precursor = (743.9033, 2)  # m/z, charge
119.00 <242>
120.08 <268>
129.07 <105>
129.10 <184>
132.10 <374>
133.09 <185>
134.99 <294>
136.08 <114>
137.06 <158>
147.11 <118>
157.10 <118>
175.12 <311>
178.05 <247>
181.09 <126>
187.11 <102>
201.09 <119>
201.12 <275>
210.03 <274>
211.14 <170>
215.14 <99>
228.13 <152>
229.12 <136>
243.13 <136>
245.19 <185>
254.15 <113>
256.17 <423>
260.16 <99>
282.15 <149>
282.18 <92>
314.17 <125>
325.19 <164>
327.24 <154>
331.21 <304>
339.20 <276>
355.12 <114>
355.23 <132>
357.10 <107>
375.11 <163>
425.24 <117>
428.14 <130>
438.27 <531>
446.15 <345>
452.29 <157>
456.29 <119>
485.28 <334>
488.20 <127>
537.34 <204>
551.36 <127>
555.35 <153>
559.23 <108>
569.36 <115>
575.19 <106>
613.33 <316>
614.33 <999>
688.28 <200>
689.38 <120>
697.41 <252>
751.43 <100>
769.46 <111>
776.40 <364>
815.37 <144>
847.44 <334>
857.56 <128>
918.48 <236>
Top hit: VGVVSILEAGDSDIL [high]
Molecular formula: C65H111N15O24
Calculated mass: 1485.7926 Da
Error: -0.4 ppm
Intensity explained: 15%
Cleavages seen: 6 of 14
Protein match: Large ribosomal subunit protein eL30 (RPL30, P14120)
Species: Saccharomyces cerevisiae
Precursor neutral mass: 1485.792 Da
Order taken from the database: V1-G2, S5-I6, L7-D13
Explained peaks:
119.00 <242> "?"
120.08 <268> "?"
129.07 <105> "?"
129.10 <184> "a2"
132.10 <374> "y1"
133.09 <185> "?"
134.99 <294> "?"
136.08 <114> "?"
137.06 <158> "?"
147.11 <118> "?"
157.10 <118> "b2"
175.12 <311> "?"
178.05 <247> "?"
181.09 <126> "?"
187.11 <102> "?"
201.09 <119> "?"
201.12 <275> "?"
210.03 <274> "?"
211.14 <170> "?"
215.14 <99> "?"
228.13 <152> "?"
229.12 <136> "?"
243.13 <136> "?"
245.19 <185> "y2"
254.15 <113> "?"
256.17 <423> "b3"
260.16 <99> "?"
282.15 <149> "?"
282.18 <92> "?"
314.17 <125> "?"
325.19 <164> "?"
327.24 <154> "a4"
331.21 <304> "?"
339.20 <276> "?"
355.12 <114> "?"
355.23 <132> "b4"
357.10 <107> "?"
375.11 <163> "?"
425.24 <117> "?"
428.14 <130> "?"
438.27 <531> "?"
446.15 <345> "?"
452.29 <157> "?"
456.29 <119> "?"
485.28 <334> "?"
488.20 <127> "?"
537.34 <204> "b6-18"
551.36 <127> "?"
555.35 <153> "b6"
559.23 <108> "?"
569.36 <115> "?"
575.19 <106> "?"
613.33 <316> "?"
614.33 <999> "?"
688.28 <200> "?"
689.38 <120> "?"
697.41 <252> "?"
751.43 <100> "?"
769.46 <111> "?"
776.40 <364> "?"
815.37 <144> "?"
847.44 <334> "?"
857.56 <128> "?"
918.48 <236> "?"

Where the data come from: Species in the dataset: Chlamydomonas reinhardtii and Saccharomyces cerevisiae. Experimental condition: material: cell lysate; medium: full medium with 2% glucose; extract: GFP-Trap co-immunoprecipitation, on-bead tryptic digest. Protease for the digest: trypsin. Spectra from Q Exactive HF. These are deconvoluted peaks, so an ion of higher charge, the precursor included, can appear at its 1+ m/z.